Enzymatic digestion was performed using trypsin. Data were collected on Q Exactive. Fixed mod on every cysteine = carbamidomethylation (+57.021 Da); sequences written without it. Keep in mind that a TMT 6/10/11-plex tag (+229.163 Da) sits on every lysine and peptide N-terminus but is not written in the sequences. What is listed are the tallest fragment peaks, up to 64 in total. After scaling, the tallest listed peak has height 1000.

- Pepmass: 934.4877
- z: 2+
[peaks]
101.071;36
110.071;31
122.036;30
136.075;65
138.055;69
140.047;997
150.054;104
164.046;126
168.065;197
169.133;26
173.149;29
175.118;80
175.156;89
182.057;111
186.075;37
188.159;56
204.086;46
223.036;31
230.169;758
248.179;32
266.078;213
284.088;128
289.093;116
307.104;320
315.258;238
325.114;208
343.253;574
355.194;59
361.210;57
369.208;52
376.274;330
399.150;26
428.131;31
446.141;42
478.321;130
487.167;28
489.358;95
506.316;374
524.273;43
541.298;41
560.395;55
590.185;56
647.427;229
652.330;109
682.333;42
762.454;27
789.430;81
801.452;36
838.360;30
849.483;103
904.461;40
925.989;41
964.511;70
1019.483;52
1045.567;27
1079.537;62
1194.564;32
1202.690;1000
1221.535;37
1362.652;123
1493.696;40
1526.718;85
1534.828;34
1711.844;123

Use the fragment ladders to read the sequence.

In neutral form, the 2+ precursor at m/z 934.4877 has a mass of 1866.961 Da.

y series | from C-terminus | start H2O + H+ (19.018):
y1 376.274: +357.256 = K(+229.16)
y2 489.358: +113.084 = L/I
y3 560.395: +71.037 = A
y4 647.427: +87.032 = S
y5 762.454: +115.027 = D
y6 849.483: +87.029 = S
y7 964.511: +115.028 = D
y8 1079.537: +115.026 = D
y9 1194.564: +115.027 = D
y11 1362.652: +168.088 = possibly A + P
The last y ion falls 505.32 short of MH+, which corresponds to possibly L/I + Y, after taking off the terminal +229.16

b series (read from the N-terminus; start 1.007, a proton):
b1 343.253: +342.246 = L/I with the terminal +229.16
b2 506.316: +163.063 = Y
b 789.430: +283.114 = possibly P + W
b 904.461: +115.031 = D
b 1019.483: +115.022 = D
b 1221.535: +202.052 = possibly D + S

What the steps support is LY{168.088}DDDSDSALK; they leave the rest open. L = Leu or Ile.

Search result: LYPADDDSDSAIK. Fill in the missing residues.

- PA: calculated 168.090, observed 168.088
Total: 1866.962 Da calculated, 1866.961 Da from the precursor.

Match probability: 99%
Peaks accounted for: y1 (376.27) | y2 (489.36) | y3 (560.40) | y4 (647.43) | y5 (762.45) | y6 (849.48) | y7 (964.51) | y8 (1079.54) | y9 (1194.56) | y11 (1362.65) | b1 (343.25) | b2 (506.32) | b5 (789.43) | b6 (904.46) | b7 (1019.48) | b9 (1221.54) | a1 (315.26) | a2 (478.32) | PADD internal (399.15) | imm. Y (136.08) | intact tag (230.17)